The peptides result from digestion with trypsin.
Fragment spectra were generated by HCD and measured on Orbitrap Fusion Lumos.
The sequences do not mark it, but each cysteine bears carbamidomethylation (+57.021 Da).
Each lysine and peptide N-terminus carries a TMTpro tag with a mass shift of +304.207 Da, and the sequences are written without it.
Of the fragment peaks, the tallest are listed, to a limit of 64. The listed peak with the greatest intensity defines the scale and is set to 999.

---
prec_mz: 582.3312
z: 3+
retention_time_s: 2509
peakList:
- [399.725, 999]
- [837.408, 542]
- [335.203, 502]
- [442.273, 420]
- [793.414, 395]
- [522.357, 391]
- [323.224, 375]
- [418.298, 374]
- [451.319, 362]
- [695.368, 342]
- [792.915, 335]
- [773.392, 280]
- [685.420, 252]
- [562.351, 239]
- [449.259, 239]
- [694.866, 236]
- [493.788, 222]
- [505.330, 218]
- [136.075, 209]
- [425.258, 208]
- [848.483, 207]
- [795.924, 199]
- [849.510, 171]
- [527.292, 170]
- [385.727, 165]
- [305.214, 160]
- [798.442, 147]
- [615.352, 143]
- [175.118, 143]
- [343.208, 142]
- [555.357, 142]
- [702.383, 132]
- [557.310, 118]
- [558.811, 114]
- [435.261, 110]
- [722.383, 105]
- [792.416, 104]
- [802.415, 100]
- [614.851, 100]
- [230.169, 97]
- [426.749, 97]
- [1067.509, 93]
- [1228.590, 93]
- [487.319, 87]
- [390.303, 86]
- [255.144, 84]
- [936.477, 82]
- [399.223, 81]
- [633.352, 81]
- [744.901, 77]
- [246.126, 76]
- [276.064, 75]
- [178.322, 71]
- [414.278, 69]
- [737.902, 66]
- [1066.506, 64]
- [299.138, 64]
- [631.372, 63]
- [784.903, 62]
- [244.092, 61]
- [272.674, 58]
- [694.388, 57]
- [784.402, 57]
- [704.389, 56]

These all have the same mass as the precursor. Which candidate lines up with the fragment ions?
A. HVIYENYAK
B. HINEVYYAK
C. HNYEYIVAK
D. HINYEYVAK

Candidate B. Matched fragment ions of the b and y series: 5 for A, 10 for B, 3 for C and 5 for D.

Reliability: 99%
Assignments:
ion	m/z
Imm-Y	136.08
whole tag	305.21
b3++	335.20
b4++	399.73
a1	414.28
b1	442.27
b5++	449.26
y1	451.32
y2-NH3	505.33
y2	522.36
b2	555.36
y3	685.42
b4	798.44
y4	848.48
Looks chimeric with: QAEALRPFGEAPR (3+), giving y1 175.12, y3 343.21, b3 633.35, b4 704.39, y7 773.39